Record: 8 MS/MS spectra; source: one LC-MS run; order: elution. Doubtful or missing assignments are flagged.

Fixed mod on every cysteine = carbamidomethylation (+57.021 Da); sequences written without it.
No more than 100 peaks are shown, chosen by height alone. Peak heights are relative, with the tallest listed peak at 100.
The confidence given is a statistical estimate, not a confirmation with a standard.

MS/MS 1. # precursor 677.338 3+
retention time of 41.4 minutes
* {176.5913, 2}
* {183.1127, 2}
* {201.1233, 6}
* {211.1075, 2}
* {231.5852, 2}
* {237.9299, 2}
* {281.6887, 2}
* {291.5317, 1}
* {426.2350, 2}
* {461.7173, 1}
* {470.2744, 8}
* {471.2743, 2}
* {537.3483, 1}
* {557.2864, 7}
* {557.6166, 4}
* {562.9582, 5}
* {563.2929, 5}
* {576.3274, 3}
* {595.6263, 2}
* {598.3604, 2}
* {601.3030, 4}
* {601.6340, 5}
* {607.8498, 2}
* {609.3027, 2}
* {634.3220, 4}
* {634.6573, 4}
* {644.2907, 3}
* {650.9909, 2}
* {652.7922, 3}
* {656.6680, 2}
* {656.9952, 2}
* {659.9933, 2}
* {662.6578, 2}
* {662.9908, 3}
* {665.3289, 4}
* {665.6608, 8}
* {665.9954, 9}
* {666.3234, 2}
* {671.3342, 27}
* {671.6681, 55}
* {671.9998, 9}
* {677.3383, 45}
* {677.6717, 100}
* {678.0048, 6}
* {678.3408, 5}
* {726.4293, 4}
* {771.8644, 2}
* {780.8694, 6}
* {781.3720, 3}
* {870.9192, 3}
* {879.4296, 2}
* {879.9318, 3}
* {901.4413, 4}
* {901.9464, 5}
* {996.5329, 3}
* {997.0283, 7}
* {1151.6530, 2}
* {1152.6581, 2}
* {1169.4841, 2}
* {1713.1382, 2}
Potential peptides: {"EVDQQLQPAEKQKPTPR with a calcium ion in place of two protons (+37.947 Da) (unlocalised)": 0.40}
Fragment annotation:
a2	201.1233
b2-H2O	211.1075
PAEK internal	426.2350
y4	470.2744
y4 isotope	471.2743
y10 2+	576.3274
y5	598.3604
y15 3+	601.3030
y15 3+ isotope	601.6340
y16 3+	634.3220
y16 3+ isotope	634.6573
b11-NH3 2+	644.2907
b11 2+	652.7922
p-H2O 3+	671.3342
p-NH3 3+	671.6681
p-NH3 3+ isotope	671.9998
p 3+	677.3383
p 3+ isotope	677.6717
p 3+ 2nd isotope	678.0048
p 3+ 3rd isotope	678.3408
y6	726.4293
b13-H2O 2+	771.8644
b13 2+	780.8694
b13 2+ isotope	781.3720
b15-H2O 2+	870.9192
y15 2+	901.4413
y15 2+ isotope	901.9464
y10	1151.6530
y10 isotope	1152.6581

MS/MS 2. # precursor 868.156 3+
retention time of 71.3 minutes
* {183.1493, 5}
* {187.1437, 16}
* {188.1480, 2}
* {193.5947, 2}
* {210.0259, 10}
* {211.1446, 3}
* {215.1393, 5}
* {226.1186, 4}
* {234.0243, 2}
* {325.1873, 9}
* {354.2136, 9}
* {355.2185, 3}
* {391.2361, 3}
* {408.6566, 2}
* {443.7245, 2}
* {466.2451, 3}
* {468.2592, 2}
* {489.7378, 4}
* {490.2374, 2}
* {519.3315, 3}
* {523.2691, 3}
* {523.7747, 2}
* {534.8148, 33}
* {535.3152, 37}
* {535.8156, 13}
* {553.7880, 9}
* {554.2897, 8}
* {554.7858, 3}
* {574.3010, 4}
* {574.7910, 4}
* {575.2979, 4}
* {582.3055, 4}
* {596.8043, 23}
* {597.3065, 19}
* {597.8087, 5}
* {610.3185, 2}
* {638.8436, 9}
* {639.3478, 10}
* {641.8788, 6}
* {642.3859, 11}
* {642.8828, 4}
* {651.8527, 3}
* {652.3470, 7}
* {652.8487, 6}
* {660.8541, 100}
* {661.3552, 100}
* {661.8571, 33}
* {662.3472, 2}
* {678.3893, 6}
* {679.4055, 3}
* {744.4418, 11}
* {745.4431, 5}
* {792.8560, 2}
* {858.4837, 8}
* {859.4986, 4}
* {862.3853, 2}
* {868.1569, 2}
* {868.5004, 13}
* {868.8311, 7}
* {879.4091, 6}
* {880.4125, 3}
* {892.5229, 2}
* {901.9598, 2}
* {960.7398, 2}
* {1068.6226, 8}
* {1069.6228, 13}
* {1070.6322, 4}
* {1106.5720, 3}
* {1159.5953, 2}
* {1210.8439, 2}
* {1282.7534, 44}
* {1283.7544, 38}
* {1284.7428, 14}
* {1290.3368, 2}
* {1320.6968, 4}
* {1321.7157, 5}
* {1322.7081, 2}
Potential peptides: {"FRSASCILLAAKTIPINPQKPFK selected as M+2": 0.70}
Fragment annotation:
PIN internal	325.1873
PQK internal	354.2136
PQK internal isotope	355.2185
y3	391.2361
NPQK internal	468.2592
y4	519.3315
y9 2+	534.8148
y9 2+ isotope	535.3152
y9 2+ 2nd isotope	535.8156
y11 2+	641.8788
y11 2+ isotope	642.3859
y11 2+ 2nd isotope	642.8828
y6	744.4418
y6 isotope	745.4431
y7	858.4837
y9	1068.6226
y9 isotope	1069.6228
y9 2nd isotope	1070.6322
y11	1282.7534
y11 isotope	1283.7544

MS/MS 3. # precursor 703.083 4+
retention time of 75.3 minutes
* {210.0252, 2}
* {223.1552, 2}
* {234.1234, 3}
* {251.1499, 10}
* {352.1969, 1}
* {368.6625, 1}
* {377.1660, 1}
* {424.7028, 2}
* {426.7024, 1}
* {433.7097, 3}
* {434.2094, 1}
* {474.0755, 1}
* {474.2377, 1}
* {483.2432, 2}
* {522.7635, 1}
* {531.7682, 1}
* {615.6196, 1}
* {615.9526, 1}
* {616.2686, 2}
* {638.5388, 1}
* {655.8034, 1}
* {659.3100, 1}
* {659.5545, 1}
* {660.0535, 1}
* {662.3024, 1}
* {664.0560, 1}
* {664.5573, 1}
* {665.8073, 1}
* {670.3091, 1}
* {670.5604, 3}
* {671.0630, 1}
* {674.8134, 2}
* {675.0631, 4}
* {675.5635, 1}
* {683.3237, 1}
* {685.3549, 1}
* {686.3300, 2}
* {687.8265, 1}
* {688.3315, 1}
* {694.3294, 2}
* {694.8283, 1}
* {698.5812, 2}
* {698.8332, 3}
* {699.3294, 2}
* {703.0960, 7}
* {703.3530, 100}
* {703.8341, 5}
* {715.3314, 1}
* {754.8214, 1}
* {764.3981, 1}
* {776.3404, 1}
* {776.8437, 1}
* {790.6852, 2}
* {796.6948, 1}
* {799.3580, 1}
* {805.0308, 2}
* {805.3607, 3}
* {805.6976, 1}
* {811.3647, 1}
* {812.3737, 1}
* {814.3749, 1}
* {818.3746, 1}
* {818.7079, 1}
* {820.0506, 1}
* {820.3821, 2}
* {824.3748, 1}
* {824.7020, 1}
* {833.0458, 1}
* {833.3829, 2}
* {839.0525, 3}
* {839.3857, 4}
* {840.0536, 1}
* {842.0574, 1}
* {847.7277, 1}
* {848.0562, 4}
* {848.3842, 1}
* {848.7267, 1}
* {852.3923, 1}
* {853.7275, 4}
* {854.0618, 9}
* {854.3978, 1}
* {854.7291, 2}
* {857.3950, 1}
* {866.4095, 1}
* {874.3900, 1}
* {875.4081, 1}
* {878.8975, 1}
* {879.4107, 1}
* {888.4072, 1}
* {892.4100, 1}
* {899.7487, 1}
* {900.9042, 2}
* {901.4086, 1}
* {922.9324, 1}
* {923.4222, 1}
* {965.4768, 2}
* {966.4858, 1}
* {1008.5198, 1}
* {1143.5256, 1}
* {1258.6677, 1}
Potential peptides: no reliable match

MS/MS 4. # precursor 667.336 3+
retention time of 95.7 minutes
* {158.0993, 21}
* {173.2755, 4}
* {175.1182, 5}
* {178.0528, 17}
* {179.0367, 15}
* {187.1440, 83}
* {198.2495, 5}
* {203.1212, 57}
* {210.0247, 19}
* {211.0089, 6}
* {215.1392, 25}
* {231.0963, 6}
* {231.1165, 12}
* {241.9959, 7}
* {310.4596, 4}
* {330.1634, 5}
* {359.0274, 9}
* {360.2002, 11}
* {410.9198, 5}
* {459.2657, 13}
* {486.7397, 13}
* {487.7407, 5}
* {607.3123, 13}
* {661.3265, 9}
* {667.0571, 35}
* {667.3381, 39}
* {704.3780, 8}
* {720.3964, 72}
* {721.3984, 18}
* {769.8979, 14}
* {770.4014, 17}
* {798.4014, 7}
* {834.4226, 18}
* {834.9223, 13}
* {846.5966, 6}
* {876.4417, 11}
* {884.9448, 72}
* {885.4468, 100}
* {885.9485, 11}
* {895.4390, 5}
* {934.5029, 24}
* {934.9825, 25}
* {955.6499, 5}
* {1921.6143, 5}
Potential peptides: {"MVTEMIRKDYCIVGGAR selected as M+1": 0.99}
Matched intensity: 44%
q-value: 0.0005
Stretches of unproven order: M1-V2, I6-D9, Y10-I12, G14-A16
Fragment annotation:
y1	175.1182
a2	203.1212
b2	231.1165
VTE internal	330.1634
y4	360.2002
y5	459.2657
p-NH3 3+	661.3265
y12 2+	704.3780
y13 2+	769.8979
y13 2+ isotope	770.4014
y14 2+	834.4226
y14 2+ isotope	834.9223
y15-NH3 2+	876.4417
y15 2+	884.9448
y15 2+ isotope	885.4468
y15 2+ 2nd isotope	885.9485
y8	895.4390

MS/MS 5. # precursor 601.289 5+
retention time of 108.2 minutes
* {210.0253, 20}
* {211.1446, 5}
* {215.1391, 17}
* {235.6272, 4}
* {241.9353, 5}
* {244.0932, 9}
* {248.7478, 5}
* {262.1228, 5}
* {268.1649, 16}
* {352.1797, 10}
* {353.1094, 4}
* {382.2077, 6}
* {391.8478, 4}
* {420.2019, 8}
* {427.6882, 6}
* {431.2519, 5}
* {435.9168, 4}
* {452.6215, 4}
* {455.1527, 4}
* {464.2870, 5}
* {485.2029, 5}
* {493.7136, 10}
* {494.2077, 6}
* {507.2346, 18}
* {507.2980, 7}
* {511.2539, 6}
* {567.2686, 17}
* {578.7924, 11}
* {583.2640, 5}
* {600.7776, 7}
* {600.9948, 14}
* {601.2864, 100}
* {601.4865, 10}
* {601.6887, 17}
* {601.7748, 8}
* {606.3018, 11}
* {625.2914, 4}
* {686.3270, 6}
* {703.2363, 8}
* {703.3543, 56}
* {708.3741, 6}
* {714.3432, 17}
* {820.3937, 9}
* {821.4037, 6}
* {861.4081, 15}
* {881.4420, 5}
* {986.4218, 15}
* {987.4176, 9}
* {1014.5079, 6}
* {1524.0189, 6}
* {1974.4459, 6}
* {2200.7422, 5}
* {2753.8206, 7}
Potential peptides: {"AGKHLPGTVAMAHSGPNQN(+0.98)GSQFFFNMR": 0.65, "AGKHLPGTVAMAHSGPN(+0.98)QNGSQFFFNMR": 0.15}
Fragment annotation (top candidate):
y3	420.2019
b9 2+	431.2519
b5	507.2980
y4	567.2686
p 5+	601.2864
p 5+ isotope	601.4865
p 5+ 2nd isotope	601.6887
b15 2+	708.3741
y5	714.3432
y6	861.4081

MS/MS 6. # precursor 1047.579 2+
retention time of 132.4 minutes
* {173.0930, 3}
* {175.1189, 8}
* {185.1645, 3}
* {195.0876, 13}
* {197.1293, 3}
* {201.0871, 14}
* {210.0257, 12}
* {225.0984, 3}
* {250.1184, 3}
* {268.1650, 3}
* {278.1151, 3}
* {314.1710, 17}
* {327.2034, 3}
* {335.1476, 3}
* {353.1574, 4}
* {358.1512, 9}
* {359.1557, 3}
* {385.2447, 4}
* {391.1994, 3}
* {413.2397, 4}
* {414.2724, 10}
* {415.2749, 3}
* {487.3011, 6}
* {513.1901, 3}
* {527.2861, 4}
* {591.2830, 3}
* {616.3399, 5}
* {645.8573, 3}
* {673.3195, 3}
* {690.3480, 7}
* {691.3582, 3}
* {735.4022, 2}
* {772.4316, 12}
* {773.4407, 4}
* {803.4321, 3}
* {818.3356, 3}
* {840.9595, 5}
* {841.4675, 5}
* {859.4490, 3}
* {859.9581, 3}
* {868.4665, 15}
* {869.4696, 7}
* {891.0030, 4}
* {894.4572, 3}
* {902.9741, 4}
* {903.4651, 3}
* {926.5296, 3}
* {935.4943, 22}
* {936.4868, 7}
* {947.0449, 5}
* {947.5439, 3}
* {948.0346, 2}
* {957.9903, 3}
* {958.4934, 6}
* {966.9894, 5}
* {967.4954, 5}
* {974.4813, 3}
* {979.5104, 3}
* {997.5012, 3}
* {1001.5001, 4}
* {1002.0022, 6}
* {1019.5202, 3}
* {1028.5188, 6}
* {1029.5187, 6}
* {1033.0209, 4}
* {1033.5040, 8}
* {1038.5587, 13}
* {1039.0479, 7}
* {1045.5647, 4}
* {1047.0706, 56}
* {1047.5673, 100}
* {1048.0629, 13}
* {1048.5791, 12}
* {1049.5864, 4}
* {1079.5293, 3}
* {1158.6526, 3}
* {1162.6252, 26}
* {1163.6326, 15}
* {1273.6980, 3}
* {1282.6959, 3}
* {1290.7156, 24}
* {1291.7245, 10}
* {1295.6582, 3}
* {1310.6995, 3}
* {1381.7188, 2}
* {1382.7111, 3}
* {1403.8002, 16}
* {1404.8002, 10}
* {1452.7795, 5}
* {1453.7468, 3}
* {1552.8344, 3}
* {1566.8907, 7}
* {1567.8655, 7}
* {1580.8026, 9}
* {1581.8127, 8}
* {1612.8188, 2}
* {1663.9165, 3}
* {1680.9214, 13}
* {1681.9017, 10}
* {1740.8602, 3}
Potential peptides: {"AELVNYLKNIYGVENVVR selected as M+1": 0.99}
Matched intensity: 60%
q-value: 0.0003
Stretches of unproven order: A1-E2, G12-V13, N15-V17
Fragment annotation:
a2	173.0930
y1	175.1189
b2	201.0871
NY-CO internal	250.1184
NY internal	278.1151
b3	314.1710
LVN internal	327.2034
a4	385.2447
NYL internal	391.1994
b4	413.2397
y4	487.3011
b5	527.2861
y5	616.3399
y11 2+	645.8573
b6-NH3	673.3195
b6	690.3480
y7	772.4316
y7 isotope	773.4407
b7	803.4321
y14 2+	840.9595
y14 2+ isotope	841.4675
y8	935.4943
y16 2+	947.0449
y16 2+ isotope	947.5439
p-NH3 2+	1038.5587
b9	1045.5647
p 2+	1047.0706
p 2+ isotope	1047.5673
p 2+ 2nd isotope	1048.0629
b10	1158.6526
y10	1162.6252
y10 isotope	1163.6326
y11-NH3	1273.6980
y11	1290.7156
y11 isotope	1291.7245
y12	1403.8002
y12 isotope	1404.8002
y14	1680.9214

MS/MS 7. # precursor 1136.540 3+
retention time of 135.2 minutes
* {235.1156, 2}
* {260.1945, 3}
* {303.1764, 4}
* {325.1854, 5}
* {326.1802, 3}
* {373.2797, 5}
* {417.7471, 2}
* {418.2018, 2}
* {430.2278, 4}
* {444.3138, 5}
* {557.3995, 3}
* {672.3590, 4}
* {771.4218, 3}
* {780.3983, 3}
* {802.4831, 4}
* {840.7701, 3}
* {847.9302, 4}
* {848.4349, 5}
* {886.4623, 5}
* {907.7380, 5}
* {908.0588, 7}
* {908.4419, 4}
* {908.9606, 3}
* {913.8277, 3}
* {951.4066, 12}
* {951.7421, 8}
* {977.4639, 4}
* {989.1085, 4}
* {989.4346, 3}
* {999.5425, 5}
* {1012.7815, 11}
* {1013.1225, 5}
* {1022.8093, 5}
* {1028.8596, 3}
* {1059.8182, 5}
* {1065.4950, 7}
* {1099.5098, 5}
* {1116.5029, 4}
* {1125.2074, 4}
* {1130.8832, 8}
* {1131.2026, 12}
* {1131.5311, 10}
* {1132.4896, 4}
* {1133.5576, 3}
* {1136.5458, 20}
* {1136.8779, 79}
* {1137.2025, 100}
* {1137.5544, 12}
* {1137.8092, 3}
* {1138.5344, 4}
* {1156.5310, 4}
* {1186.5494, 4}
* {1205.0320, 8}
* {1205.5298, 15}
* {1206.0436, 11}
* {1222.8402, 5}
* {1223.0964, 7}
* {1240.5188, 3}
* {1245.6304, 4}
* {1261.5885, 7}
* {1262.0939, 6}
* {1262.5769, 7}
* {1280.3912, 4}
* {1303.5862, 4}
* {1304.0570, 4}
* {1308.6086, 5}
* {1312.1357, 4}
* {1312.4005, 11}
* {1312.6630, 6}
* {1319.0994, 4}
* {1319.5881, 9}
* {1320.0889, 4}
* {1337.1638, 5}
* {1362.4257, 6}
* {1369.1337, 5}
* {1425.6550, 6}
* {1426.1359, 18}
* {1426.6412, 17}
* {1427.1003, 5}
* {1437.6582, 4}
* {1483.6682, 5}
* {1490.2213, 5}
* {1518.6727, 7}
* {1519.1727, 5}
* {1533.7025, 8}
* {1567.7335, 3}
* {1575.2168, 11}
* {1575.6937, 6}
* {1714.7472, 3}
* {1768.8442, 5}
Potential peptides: {"LTQSKNVDIPHYYLFEECCADNMLALIK with a sodium ion in place of a proton (+21.982 Da); the site is not settled": 0.90}
Fragment annotation:
y2	260.1945
b3-H2O	325.1854
y3	373.2797
b4	430.2278
y4	444.3138
y5	557.3995
b6	672.3590
b7	771.4218
b13 2+	780.3983
y7	802.4831
b8	886.4623
b16-NH3 2+	977.4639
b9	999.5425
p-NH3 3+	1130.8832
p 3+	1136.5458
y18 2+	1156.5310
y19 2+	1205.0320
y19 2+ isotope	1205.5298
y20 2+	1261.5885
y20 2+ isotope	1262.0939
b21 2+	1303.5862
y11	1308.6086
y21 2+	1319.0994
y23 2+	1425.6550
b23 2+	1426.1359
b23 2+ isotope	1426.6412
y12	1437.6582

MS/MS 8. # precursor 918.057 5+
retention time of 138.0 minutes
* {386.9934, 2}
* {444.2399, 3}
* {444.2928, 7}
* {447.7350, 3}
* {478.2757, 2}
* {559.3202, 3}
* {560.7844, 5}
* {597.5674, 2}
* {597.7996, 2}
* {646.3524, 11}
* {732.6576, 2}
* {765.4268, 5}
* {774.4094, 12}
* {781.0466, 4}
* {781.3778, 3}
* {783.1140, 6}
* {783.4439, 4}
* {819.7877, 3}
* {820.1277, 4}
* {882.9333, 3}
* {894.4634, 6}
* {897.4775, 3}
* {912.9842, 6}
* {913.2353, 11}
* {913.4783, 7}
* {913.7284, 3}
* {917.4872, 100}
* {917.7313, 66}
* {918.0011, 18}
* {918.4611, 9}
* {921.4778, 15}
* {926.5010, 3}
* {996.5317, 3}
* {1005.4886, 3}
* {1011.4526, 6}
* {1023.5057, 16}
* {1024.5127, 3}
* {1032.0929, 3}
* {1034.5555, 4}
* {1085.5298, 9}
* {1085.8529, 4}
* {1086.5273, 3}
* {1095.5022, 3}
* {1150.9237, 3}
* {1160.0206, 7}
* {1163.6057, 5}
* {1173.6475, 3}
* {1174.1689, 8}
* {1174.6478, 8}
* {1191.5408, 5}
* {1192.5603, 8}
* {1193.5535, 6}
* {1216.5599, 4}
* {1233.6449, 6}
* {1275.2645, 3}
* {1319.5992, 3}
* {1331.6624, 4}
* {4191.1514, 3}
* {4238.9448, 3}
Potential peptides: {"HNLISSLEEPLPCPAEADKSLYHDYLFNPAEIFQSDGLVR selected as M+1": 0.85}
Matched intensity: 25%
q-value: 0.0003
Stretches of unproven order: H1-I4, S5-L7, P12-N28, P29-A30, G37-R40
Fragment annotation:
y4	444.2928
b8 2+	447.7350
b4	478.2757
y5	559.3202
b10 2+	560.7844
y6	646.3524
b7	765.4268
y7	774.4094
b8	894.4634
y8	921.4778
b9-H2O	1005.4886
b9	1023.5057
b9 isotope	1024.5127
y9	1034.5555
b28 3+	1085.5298
y10	1163.6057
b11	1233.6449

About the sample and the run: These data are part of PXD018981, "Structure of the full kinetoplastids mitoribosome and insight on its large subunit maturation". Species in the dataset: Leishmania tarentolae and Trypanosoma cruzi cruzi. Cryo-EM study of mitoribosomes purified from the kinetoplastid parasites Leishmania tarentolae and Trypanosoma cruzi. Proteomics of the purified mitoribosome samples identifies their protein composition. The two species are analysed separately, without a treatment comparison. Proteins precipitated in cold ammonium acetate/methanol, digested with trypsin, analysed by nanoLC-MS/MS on a Q Exactive Plus with EASY-nanoLC 1000, label-free. Protease used: trypsin.